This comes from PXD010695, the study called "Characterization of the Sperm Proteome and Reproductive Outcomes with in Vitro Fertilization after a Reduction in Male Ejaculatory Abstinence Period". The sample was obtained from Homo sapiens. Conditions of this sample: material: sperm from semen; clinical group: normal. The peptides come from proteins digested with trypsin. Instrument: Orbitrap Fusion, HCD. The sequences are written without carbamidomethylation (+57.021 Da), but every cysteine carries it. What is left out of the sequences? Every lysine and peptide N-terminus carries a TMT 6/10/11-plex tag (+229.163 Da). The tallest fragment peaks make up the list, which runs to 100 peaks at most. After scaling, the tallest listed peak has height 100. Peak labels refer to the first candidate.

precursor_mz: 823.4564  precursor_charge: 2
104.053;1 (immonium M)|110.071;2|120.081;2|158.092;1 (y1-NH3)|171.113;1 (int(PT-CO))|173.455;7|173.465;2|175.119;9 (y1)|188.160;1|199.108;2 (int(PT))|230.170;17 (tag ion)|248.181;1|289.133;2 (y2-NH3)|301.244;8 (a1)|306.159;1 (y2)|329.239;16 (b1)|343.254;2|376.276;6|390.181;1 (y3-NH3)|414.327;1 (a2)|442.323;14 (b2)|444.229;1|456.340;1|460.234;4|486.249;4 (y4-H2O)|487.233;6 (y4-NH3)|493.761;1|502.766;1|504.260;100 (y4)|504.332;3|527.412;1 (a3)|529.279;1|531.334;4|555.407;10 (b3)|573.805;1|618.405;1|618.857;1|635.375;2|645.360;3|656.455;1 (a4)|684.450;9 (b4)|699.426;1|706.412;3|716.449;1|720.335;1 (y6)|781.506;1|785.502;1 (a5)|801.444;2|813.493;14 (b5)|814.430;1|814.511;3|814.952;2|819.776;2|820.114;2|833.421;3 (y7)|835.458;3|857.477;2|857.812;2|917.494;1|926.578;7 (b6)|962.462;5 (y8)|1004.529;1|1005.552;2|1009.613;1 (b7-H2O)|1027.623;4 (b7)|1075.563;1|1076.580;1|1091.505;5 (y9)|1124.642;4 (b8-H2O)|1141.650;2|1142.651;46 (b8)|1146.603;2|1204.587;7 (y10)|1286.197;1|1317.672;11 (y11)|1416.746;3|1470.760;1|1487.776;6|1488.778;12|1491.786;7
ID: VLLEELTDPTMR (very high, 99%)
Modifications: only the fixed ones | Chemical formula: C69[13C]4H125N16[15N]O23S | Theoretical neutral mass: 1644.8959 Da | Mass error: +1.4 ppm | Matched intensity: 74% | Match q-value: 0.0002 | Protein: Ankyrin repeat and SAM domain-containing protein 1A (ANKS1A, Q92625) | Position in protein: 167-178 | Measured neutral mass: 1644.898 Da | Order taken from the database: P9-T10